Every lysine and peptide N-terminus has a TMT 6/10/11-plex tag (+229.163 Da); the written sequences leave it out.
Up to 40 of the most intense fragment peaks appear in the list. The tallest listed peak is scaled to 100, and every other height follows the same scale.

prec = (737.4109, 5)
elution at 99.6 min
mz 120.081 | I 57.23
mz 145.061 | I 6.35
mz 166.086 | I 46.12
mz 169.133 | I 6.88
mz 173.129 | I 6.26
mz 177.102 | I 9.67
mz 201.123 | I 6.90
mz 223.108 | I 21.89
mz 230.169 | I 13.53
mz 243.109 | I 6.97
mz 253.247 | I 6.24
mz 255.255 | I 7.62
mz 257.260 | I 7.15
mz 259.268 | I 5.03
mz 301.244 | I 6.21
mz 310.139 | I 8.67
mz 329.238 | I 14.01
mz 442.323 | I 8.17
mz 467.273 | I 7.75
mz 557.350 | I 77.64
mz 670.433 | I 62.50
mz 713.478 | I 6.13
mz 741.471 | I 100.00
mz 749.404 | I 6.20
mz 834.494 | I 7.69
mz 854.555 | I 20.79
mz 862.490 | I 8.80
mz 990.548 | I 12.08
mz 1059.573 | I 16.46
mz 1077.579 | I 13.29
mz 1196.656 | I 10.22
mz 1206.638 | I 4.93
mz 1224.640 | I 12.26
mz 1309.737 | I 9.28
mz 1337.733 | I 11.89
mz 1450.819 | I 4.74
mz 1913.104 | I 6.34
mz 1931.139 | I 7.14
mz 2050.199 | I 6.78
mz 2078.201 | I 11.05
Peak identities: 120.081 [immonium F]; 145.061 [internal SG]; 166.086 [y1]; 173.129 [internal LS-CO]; 201.123 [internal LS]; 223.108 [y2]; 230.169 [whole tag]; 243.109 [internal NQ]; 301.244 [a1]; 310.139 [y3]; 329.238 [b1]; 442.323 [b2]; 467.273 [internal PVNR]; 557.350 [b3]; 670.433 [b4]; 713.478 [a5]; 741.471 [b5]; 854.555 [b6]; 1913.104 [b16-H2O]; 1931.139 [b16]; 2050.199 [a17]; 2078.201 [b17]
Peptide call: VLDLAIPVNRPGQIQSFLLSGNQNQQSILSGF (uncertain) or VLDLAIPVNRPGQLQSFLLSGNQNQQSILSGF (uncertain)

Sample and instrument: This one is from Lathyrus oleraceus subsp. oleraceus. Sample details: material: seed protein isolate. Proteolysis: trypsin. The measurements were made on Q Exactive.